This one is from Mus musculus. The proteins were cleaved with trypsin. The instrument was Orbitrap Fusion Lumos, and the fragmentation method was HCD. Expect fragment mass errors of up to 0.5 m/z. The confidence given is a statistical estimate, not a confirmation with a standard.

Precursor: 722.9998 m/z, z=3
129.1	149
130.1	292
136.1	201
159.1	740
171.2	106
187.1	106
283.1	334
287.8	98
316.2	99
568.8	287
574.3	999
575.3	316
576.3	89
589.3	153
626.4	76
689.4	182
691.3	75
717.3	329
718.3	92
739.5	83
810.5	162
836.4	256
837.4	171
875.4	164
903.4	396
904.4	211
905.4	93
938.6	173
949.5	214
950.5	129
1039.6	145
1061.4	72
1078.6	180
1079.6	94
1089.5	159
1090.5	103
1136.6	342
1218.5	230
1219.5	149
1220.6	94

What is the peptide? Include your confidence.
RTSEDQWWELFDPNTSR
Confidence: very high, 99%

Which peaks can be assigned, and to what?
mz,ion
574.3,y5
287.8,y5^2
689.4,y6
836.4,y7
949.5,y8
1078.6,y9
130.1,b2^2
589.3,b5
903.4,b7
1089.5,b8
1218.5,b9
129.1,a1
159.1,imm. W
575.3,y5 13C
837.4,y7 13C
904.4,b7 13C
950.5,y8 13C
1079.6,y9 13C
1090.5,b8 13C
1219.5,b9 13C

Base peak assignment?
What appears at m/z 574.3 is y5, namely the last 5 residues (PNTSR), charge 1+.

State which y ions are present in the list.
y5, y6, y7, y8 and y9.

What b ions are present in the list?
b2, b5, b7, b8 and b9.

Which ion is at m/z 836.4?
The ion observed at m/z 836.4 is y7. It represents the last 7 residues (FDPNTSR), charge 1+.